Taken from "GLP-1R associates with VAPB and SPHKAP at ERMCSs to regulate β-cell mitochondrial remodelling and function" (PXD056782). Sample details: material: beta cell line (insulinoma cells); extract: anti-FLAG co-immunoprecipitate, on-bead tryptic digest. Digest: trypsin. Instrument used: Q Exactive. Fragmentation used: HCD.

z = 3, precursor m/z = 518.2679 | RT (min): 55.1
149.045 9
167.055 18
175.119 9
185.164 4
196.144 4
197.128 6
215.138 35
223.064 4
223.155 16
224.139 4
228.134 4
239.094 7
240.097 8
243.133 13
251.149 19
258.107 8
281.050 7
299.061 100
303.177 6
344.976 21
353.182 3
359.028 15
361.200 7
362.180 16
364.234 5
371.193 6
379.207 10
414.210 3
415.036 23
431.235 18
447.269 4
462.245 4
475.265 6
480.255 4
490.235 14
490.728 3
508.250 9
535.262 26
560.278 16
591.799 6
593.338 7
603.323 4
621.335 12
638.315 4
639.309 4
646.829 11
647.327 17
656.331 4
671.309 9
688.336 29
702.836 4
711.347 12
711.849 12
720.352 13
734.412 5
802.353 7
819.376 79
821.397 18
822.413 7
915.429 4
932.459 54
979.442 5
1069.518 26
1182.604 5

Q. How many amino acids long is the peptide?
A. It has 12 residues.

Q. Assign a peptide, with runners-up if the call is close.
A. LEQLHIMQEQQR - very high, 99%

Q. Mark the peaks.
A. 819.376 -> y6, 932.459 -> y7, 215.138 -> a2, 688.336 -> y5, 535.262 -> y8++, 1069.518 -> y8, 251.149 -> internal-LH, 431.235 -> y3, 647.327 -> y10-H2O++ iso1, 560.278 -> y4, 223.155 -> internal-LH-CO, 243.133 -> b2, 720.352 -> y11++, 621.335 -> b5, 711.849 -> y11-NH3++, 711.347 -> y11-H2O++, 646.829 -> y10-H2O++, 379.207 -> internal-QLH, 175.119 -> y1, 671.309 -> y5-NH3, 508.250 -> internal-EQLH, 258.107 -> internal-EQ, 240.097 -> internal-EQ-H2O, 593.338 -> a5, 802.353 -> y6-NH3, 371.193 -> b3, 591.799 -> y9++, 303.177 -> y2, 1182.604 -> y9, 734.412 -> b6, 364.234 -> internal-LHI, 603.323 -> b5-H2O, 915.429 -> y7-NH3, 353.182 -> b3-H2O, 414.210 -> y3-NH3